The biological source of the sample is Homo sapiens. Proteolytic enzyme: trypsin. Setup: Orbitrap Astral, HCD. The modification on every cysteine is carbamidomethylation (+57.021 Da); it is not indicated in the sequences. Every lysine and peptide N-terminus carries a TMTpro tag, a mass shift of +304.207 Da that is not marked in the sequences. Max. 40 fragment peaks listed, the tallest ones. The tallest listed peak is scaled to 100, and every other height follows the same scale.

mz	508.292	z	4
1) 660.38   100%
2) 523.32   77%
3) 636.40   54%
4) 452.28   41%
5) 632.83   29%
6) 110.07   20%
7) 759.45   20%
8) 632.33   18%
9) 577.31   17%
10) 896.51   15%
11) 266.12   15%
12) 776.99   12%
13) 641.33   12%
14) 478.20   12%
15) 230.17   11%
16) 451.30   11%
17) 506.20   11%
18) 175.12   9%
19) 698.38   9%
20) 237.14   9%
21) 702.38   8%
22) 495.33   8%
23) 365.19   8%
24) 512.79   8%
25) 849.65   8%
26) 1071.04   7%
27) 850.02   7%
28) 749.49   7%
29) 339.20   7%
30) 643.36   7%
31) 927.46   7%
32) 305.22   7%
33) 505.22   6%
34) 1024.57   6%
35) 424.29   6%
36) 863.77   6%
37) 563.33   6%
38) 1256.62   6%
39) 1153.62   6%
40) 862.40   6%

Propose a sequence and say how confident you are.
{"FALLQEGAHVPLQFR": "99%"}

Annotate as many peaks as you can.
- 110.07: imm H
- 175.12: y1+
- 237.14: internal-HV
- 266.12: internal-GAH
- 339.20: internal-PLQ
- 365.19: internal-GAHV
- 424.29: a1+
- 452.28: b1+
- 495.33: a2+
- 512.79: y9++
- 523.32: b2+
- 563.33: y4+
- 577.31: y10++
- 632.33: y11-H2O++
- 632.83: y11-NH3++
- 636.40: b3+
- 641.33: y11++
- 643.36: y5-NH3+
- 660.38: y5+
- 749.49: b4+
- 759.45: y6+
- 896.51: y7+
- 1024.57: y9+
- 1153.62: y10+

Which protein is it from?
Immunoglobulin superfamily member 1 (IGSF1, Q8N6C5), residues 904 to 918.